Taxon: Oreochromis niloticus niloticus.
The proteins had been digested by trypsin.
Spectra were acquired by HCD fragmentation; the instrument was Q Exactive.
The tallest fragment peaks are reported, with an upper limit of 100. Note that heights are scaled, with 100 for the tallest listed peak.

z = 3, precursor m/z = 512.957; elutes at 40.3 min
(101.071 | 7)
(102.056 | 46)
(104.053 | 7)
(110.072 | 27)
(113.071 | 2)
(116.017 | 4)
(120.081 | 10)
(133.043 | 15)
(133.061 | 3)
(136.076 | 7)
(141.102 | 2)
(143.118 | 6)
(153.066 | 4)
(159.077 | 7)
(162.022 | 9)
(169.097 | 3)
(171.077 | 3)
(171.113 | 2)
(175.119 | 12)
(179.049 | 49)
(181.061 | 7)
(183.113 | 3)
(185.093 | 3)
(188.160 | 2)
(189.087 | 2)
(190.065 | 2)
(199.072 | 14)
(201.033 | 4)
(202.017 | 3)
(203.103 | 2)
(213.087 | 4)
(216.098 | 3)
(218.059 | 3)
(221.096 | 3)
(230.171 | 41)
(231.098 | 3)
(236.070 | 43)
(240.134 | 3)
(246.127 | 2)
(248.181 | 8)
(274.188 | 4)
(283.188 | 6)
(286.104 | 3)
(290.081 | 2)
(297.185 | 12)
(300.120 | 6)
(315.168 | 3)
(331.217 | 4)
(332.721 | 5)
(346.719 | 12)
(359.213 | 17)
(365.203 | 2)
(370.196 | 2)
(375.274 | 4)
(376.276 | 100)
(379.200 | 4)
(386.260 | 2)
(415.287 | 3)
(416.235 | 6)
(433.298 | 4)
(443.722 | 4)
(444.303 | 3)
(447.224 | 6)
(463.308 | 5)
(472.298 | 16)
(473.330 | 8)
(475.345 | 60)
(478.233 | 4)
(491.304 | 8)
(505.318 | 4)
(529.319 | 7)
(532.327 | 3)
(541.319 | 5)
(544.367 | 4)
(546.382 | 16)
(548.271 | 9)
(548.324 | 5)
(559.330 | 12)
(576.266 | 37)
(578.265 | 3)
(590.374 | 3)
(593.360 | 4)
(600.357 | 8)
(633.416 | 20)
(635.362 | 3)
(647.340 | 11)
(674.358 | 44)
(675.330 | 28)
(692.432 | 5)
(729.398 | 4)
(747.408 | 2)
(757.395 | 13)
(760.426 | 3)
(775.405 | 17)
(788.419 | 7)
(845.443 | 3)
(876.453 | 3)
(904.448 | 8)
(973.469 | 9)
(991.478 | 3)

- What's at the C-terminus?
  Lysine, symbol K.

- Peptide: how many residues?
  Peptide length = 10 residues.

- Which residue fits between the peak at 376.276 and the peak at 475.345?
  A residue mass of 99.068, that of valine (V), matches the observed gap of 99.069.

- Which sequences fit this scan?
  (+229.16)-ELSDTESAVK(+229.16), probability 0.99

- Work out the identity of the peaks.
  [(376.28, "y1"), (475.35, "y2"), (546.38, "y3"), (633.42, "y4"), (359.21, "b1"), (472.30, "b2"), (559.33, "b3"), (674.36, "b4"), (775.41, "b5"), (904.45, "b6"), (991.48, "b7"), (541.32, "b3-H2O"), (757.40, "b5-H2O"), (973.47, "b7-H2O"), (331.22, "a1"), (444.30, "a2"), (747.41, "a5"), (876.45, "a6"), (102.06, "Imm-E"), (230.17, "tag ion")]

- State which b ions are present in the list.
  b1, b2, b3, b4, b5, b6 and b7.

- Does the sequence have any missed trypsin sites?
  No missed cleavages.

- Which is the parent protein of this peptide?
  Multifunctional protein CAD (CAD, I3KFH3), residues 1070 to 1079.

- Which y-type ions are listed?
  y1, y2, y3 and y4.